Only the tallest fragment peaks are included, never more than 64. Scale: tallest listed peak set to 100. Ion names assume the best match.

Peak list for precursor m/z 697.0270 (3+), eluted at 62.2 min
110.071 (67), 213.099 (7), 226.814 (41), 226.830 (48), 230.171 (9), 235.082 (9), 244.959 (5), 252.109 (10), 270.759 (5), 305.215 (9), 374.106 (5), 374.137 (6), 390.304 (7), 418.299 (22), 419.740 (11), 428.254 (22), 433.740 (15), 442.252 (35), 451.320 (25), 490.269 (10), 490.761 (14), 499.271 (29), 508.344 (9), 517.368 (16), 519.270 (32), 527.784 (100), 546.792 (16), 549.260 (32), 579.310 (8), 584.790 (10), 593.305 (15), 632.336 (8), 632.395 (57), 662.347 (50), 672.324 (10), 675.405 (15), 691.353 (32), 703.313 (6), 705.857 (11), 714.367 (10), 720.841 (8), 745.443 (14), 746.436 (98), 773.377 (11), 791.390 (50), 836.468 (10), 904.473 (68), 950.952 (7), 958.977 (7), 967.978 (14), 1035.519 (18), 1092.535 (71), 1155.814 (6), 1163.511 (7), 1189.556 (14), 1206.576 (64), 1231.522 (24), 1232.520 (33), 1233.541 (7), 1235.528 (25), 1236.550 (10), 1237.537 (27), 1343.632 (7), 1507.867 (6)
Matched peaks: y5 549.260; y6 662.347; y7 791.390; y8 904.473; y9 1035.519; y10 1092.535; y11 1206.576; y12 1343.632; y12^2+ 672.324; b1 418.299; b2 517.368; b3 632.395; b4 746.436; b5^2+ 442.252; b6^2+ 499.271; b7^2+ 527.784; b8^2+ 593.305; b10^2+ 714.367; y7-H2O 773.377; y11-NH3 1189.556; b5-NH3^2+ 433.740; b6-H2O^2+ 490.269; b6-NH3^2+ 490.761; b7-NH3^2+ 519.270; b8-NH3^2+ 584.790; b10-NH3^2+ 705.857; a1 390.304; p-NH3^3+ 691.353; internal NH 252.109; Imm-H 110.071; cleaved tag 305.215
Proposed peptides:
1) (tmtpro)-IVDNHNGMLELGTSER, probability 99%
Precursor neutral mass: 2088.059 Da

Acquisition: Peptides were generated by digestion with trypsin. Measurements were performed with Orbitrap Fusion Lumos as the instrument.